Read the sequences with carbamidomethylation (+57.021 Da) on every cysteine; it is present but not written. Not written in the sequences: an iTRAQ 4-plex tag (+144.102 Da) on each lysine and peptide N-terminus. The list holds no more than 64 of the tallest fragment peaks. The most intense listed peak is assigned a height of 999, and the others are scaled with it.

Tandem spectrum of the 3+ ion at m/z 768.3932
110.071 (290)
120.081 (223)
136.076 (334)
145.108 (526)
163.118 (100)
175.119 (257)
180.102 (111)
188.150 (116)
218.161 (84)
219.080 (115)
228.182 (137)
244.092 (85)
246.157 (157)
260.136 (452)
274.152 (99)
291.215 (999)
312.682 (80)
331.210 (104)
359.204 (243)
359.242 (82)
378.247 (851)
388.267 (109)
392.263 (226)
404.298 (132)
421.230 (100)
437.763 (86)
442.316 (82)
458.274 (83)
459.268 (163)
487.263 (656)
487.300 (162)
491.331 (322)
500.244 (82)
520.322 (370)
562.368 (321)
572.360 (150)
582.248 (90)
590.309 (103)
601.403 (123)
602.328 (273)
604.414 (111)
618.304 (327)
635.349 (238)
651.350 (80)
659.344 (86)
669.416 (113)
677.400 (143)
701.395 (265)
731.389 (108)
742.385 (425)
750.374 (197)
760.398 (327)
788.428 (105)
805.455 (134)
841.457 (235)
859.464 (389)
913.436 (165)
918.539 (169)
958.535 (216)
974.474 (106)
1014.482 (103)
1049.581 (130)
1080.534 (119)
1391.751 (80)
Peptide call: TIQDGTVVLM[+15.9949]ATYDDGATK
Match confidence: 99%
Close rivals: none
Elemental formula: C93[13C]6H163N23[15N]2O35S
Monoisotopic mass: 2302.1606 Da
Error: -1.2 ppm
Matched intensity: 42%
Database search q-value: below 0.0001
Protein match: Protein FAM3C (Fam3c, Q91VU0)
Taxon: Mus musculus
Observed mass: 2302.158 Da
Residues the ladder does not order: L9-A11, G16-A17
Explained peaks:
136.08  imm Y
145.11  cleaved tag
218.16  a1+
244.09  int. DGA
246.16  b1+
291.22  y1+
359.24  b2+
392.26  y2+
487.30  b3+
520.32  y4+
602.33  b4+
635.35  y5+
659.34  b5+
742.39  b6-H2O+
750.37  y6+
760.40  b6+
841.46  b7-H2O+
859.46  b7+
913.44  y7+
958.54  b8+
1014.48  y8+

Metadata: The sample was prepared from Mus musculus. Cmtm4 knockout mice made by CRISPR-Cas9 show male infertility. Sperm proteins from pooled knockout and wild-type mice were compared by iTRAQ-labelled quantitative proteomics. Sample details: material: sperm; itraq mix: Cmtm4 knockout and wild type. The proteins had been digested by trypsin. Instrument for these spectra: Q Exactive.